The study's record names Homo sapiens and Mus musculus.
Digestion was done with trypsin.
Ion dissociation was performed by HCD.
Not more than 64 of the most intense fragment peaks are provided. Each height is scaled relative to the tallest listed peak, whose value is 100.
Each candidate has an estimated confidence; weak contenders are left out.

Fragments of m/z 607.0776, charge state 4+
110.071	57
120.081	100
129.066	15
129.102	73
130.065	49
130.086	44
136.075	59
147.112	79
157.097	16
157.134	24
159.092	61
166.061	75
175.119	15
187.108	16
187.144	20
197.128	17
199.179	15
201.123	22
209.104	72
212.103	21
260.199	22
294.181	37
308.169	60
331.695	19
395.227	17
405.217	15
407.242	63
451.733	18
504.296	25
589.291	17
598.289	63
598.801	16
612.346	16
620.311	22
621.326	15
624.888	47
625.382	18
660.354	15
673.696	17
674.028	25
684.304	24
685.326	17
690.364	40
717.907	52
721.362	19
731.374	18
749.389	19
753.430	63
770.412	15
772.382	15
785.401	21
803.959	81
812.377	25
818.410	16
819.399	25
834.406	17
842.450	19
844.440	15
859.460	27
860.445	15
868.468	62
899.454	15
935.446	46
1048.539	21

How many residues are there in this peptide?
Its length is 21 residues.

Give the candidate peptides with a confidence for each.
- AHVVPWETAADVRQHLQQVLK 0.90

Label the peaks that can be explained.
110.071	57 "H immonium"
120.081	100 "n/a"
129.066	15 "n/a"
129.102	73 "y1-H2O"
130.065	49 "n/a"
130.086	44 "y1-NH3"
136.075	59 "n/a"
147.112	79 "y1"
157.097	16 "n/a"
157.134	24 "n/a"
159.092	61 "W immonium"
166.061	75 "n/a"
175.119	15 "n/a"
187.108	16 "n/a"
187.144	20 "n/a"
197.128	17 "VP internal"
199.179	15 "n/a"
201.123	22 "n/a"
209.104	72 "b2"
212.103	21 "n/a"
260.199	22 "y2"
294.181	37 "n/a"
308.169	60 "b3"
331.695	19 "n/a"
395.227	17 "n/a"
405.217	15 "n/a"
407.242	63 "b4"
451.733	18 "b8-H2O 2+"
504.296	25 "b5"
589.291	17 "b11 2+"
598.289	63 "n/a"
598.801	16 "n/a"
612.346	16 "n/a"
620.311	22 "n/a"
621.326	15 "n/a"
624.888	47 "y10 2+"
625.382	18 "n/a"
660.354	15 "n/a"
673.696	17 "y17 3+"
674.028	25 "y17 3+ iso1"
684.304	24 "n/a"
685.326	17 "n/a"
690.364	40 "b6"
717.907	52 "y12 2+"
721.362	19 "n/a"
731.374	18 "n/a"
749.389	19 "n/a"
753.430	63 "y13 2+"
770.412	15 "n/a"
772.382	15 "b14-NH3 2+"
785.401	21 "n/a"
803.959	81 "y14 2+"
812.377	25 "n/a"
818.410	16 "n/a"
819.399	25 "b7"
834.406	17 "n/a"
842.450	19 "n/a"
844.440	15 "n/a"
859.460	27 "y15-H2O 2+"
860.445	15 "n/a"
868.468	62 "y15 2+"
899.454	15 "n/a"
935.446	46 "n/a"
1048.539	21 "n/a"